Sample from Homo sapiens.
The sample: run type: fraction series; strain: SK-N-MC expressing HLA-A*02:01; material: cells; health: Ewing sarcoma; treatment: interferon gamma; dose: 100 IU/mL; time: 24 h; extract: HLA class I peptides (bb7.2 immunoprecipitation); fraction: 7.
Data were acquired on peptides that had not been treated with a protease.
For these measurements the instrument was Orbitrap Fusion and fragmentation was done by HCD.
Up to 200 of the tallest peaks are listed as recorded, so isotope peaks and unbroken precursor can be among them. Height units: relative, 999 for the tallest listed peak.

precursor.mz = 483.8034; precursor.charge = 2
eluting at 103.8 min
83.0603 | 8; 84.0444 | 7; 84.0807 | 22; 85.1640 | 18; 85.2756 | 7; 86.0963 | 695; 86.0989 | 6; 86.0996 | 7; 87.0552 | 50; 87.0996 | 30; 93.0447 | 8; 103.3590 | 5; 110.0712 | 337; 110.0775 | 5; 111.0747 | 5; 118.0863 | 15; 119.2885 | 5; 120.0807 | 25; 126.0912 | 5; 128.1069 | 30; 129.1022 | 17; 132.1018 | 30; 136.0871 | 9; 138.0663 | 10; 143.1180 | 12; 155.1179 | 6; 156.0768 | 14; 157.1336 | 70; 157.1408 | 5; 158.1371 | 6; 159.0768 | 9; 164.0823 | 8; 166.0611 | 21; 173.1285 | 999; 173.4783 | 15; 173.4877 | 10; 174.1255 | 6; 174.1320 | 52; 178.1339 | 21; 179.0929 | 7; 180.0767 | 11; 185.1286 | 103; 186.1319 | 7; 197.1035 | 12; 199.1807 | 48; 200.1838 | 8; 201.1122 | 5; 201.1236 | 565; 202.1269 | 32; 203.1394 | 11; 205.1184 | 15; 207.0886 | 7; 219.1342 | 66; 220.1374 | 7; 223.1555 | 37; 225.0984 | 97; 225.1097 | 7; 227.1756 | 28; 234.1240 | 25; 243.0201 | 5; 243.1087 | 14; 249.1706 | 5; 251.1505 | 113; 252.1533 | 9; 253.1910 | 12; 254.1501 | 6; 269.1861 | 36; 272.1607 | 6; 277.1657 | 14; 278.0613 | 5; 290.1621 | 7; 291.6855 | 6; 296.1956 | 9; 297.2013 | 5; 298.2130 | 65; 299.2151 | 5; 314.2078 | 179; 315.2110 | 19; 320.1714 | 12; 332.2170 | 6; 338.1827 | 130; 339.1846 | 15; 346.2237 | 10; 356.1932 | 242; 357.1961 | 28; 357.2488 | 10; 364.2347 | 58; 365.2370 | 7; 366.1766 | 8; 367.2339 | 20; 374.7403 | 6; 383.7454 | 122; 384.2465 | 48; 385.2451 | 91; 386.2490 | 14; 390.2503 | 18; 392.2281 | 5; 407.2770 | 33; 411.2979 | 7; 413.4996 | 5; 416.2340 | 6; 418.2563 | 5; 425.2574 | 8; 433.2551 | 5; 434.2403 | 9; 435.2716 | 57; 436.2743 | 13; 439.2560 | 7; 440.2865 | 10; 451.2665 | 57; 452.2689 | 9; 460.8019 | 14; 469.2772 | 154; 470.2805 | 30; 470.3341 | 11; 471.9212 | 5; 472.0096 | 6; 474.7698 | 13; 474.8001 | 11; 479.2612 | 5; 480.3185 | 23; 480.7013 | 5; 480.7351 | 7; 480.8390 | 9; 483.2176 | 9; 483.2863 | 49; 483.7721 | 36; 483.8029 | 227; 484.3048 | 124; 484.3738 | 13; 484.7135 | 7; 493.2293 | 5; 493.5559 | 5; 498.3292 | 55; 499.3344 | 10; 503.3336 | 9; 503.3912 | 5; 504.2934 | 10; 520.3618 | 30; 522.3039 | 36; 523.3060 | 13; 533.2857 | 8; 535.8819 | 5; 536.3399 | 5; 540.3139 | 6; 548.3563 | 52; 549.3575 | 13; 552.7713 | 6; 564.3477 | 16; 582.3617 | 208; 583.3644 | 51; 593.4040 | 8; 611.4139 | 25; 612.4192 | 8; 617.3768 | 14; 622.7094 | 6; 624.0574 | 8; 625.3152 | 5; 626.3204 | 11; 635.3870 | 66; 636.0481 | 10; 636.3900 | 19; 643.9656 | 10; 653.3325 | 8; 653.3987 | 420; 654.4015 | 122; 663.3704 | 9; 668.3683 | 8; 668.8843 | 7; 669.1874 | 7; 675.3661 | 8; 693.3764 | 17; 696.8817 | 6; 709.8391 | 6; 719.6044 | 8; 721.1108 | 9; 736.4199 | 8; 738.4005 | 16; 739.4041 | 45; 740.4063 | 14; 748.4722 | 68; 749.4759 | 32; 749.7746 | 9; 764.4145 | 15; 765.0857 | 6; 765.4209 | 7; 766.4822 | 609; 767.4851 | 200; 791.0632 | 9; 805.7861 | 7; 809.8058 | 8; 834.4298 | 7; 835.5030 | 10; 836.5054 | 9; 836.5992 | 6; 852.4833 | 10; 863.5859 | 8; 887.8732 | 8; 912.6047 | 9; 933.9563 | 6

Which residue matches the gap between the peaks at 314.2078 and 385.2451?
Gap 71.0373: alanine (A), residue mass 71.0371.

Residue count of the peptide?
A total of 9 residues.

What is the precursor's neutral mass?
965.592 Da, obtained as 2 × (m/z − 1.00728).

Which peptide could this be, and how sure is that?
SLLALLHSL
ID confidence: 0.99
Alternative assignments: none

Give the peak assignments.
86.10 is imm. L/I, 110.07 is imm. H, 111.07 is imm. H iso1, 132.10 is y1+, 157.13 is internal-LA-CO, 158.14 is internal-LA-CO iso1, 173.13 is a2+, 185.13 is internal-LA, 186.13 is internal-LA iso1, 197.10 is internal-HS-CO, 199.18 is internal-LL-CO, 200.18 is internal-LL-CO iso1, 201.12 is b2+, 202.13 is b2+ iso1, 207.09 is internal-HS-H2O, 219.13 is y2+, 220.14 is y2+ iso1, 223.16 is internal-LH-CO, 225.10 is internal-HS, 227.18 is internal-LL, 251.15 is internal-LH, 252.15 is internal-LH iso1, 291.69 is y5++, 296.20 is b3-H2O+, 298.21 is internal-LLA, 299.22 is internal-LLA iso1, 314.21 is b3+, 315.21 is b3+ iso1, 338.18 is y3-H2O+, 339.18 is y3-H2O+ iso1, 356.19 is y3+, 357.20 is y3+ iso1, 357.25 is a4+, 364.23 is internal-LLH, 365.24 is internal-LLH iso1, 367.23 is b4-H2O+, 374.74 is b7++, 383.75 is y7++, 384.25 is y7++ iso1, 385.25 is b4+, 386.25 is b4+ iso1, 411.30 is internal-LLAL, 418.26 is b8++, 435.27 is internal-ALLH, 436.27 is internal-ALLH iso1, 440.29 is y8++, 451.27 is y4-H2O+, 452.27 is y4-H2O+ iso1, 469.28 is y4+, 470.28 is y4+ iso1, 470.33 is a5+, 474.80 is p-H2O++, 480.32 is b5-H2O+, 483.80 is p++, 484.30 is p++ iso1, 498.33 is b5+, 499.33 is b5+ iso1, 564.35 is y5-H2O+, 582.36 is y5+, 583.36 is y5+ iso1, 593.40 is b6-H2O+, 611.41 is b6+, 612.42 is b6+ iso1, 635.39 is y6-H2O+, 636.39 is y6-H2O+ iso1, 653.40 is y6+, 654.40 is y6+ iso1, 748.47 is b7+, 749.48 is b7+ iso1, 766.48 is y7+, 767.49 is y7+ iso1, 835.50 is b8+, 836.51 is b8+ iso1

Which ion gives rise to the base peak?
You are looking at a2+ at m/z 173.1285, which corresponds to the first 2 residues (SL), charge 1+, minus CO.